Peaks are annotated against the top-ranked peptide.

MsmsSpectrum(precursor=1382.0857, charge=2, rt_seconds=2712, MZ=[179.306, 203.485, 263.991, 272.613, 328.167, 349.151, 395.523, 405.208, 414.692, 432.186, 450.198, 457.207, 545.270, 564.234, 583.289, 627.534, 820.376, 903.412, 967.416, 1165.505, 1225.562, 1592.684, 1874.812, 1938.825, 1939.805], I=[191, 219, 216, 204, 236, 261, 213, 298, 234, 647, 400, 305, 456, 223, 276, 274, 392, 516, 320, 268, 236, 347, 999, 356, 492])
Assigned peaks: 405.208 = y3; 820.376 = y7; 967.416 = y8; 1938.825 = y16; 349.151 = b3; 450.198 = b4; 903.412 = y8-CH4SO; 1165.505 = y10-CH4SO; 1592.684 = y13-CH4SO; 1874.812 = y16-CH4SO; 432.186 = b4-H2O; 545.270 = b5-H2O
Possible identities:
  GYQTIMMPGQYTYFDM(+15.99)AQSETER - highly likely
Calculated monoisotopic mass: 2762.1662 Da
Mass error: -3.4 ppm
Intensity explained: 61%
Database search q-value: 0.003
From protein: beta-N-acetylhexosaminidase (Fjoh_4808, A5FAG5)
Residues the ladder does not order: G1-Q3, I5-M7, P8-D15, A17-E20, T21-R23

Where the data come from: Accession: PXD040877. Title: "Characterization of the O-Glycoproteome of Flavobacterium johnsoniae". Organism of origin: Flavobacterium johnsoniae UW101. The sample: strain: UW101; extract: SDS-PAGE gel bands, trypsin digest. Enzymatic digestion was performed using trypsin. The spectra were recorded on Orbitrap Fusion Lumos.